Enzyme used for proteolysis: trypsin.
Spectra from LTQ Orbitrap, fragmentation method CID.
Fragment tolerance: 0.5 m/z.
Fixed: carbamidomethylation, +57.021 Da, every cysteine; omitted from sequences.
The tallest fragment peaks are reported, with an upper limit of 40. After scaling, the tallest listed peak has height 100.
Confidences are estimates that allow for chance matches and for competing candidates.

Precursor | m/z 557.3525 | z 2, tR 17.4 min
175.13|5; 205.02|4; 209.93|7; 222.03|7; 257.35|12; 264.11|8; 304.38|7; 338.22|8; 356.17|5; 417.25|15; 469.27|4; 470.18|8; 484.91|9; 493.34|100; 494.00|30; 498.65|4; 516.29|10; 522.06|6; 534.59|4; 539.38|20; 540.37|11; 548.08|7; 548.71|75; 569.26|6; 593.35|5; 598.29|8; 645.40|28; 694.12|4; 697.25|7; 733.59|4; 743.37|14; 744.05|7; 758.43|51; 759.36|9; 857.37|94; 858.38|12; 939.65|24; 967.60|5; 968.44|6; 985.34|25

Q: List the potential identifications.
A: KKVLEVIER (confidence 0.99)

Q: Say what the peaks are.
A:
y8++ 493.34
y7 857.37
p-H2O++ 548.71
y6 758.43
y5 645.40
y8 985.34
b8 939.65
y3 417.25
b2 257.35
y7 isotope 858.38
y4 516.29
y6 isotope 759.36
b3-H2O 338.22
b5 598.29
y2 304.38
y8-NH3 968.44
y1 175.13
b3 356.17
y8-H2O 967.60
b4 469.27

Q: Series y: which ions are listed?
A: y1, y2, y3, y4, y5, y6, y7 and y8.

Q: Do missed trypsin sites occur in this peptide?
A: The enzyme failed to cut after K1 and K2, giving a count of 2.

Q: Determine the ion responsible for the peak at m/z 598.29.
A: The ion b5 gives the peak at m/z 598.29; it corresponds to the first 5 residues (KKVLE), charge 1+.

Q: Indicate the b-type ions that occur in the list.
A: b2, b3, b4, b5 and b8.